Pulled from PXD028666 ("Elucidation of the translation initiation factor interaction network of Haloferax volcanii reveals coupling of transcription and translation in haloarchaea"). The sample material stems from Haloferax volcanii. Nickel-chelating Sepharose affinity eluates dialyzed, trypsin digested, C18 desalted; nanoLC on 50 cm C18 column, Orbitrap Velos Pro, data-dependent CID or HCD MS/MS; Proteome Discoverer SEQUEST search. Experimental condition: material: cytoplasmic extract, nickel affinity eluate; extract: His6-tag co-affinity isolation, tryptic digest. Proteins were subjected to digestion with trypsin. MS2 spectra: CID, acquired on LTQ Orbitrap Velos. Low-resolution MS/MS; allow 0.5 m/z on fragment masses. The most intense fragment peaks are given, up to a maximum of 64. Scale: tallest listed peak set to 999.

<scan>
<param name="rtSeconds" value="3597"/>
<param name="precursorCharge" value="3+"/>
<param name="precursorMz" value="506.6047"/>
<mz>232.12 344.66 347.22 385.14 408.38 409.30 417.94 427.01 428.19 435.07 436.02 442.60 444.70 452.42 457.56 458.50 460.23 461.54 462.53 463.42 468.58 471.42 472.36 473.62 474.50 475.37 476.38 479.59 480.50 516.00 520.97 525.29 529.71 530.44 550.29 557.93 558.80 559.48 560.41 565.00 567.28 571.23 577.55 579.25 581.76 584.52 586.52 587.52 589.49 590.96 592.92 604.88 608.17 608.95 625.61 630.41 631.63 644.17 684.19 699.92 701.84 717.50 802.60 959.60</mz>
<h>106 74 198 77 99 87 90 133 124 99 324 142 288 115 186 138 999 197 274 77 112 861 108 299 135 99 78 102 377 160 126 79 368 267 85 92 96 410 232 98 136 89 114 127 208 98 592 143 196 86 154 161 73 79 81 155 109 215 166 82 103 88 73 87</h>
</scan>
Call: M[Oxidation]KIVPDTSAVIDGR
Assignment confidence: very high
Other possibilities: nothing close
Molecular formula: C64H112N18O22S | Monoisotopic mass: 1516.7919 Da | Precursor error: +0.2 ppm | Matched intensity: 47% | Bonds covered: 7 of 13 | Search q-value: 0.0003 | Organism: Haloferax volcanii | Stretches of unproven order: M1-V4, P5-T7, G13-R14
Peak assignments: 460.23 (y(4)); 471.42 (b(9)-H2O^2 or b(4)-NH3); 586.52 (b(11)^2); 559.48 (y(5)); 480.50 (b(9)^2); 529.71 (b(10)^2); 436.02 (b(8)-H2O^2); 444.70 (b(8)^2); 644.17 (b(12)^2); 347.22 (y(3)); 516.00 (y(10)^2); 630.41 (y(6)); 567.28 (b(5)-H2O); 232.12 (y(2)); 717.50 (y(7)); 959.60 (b(9))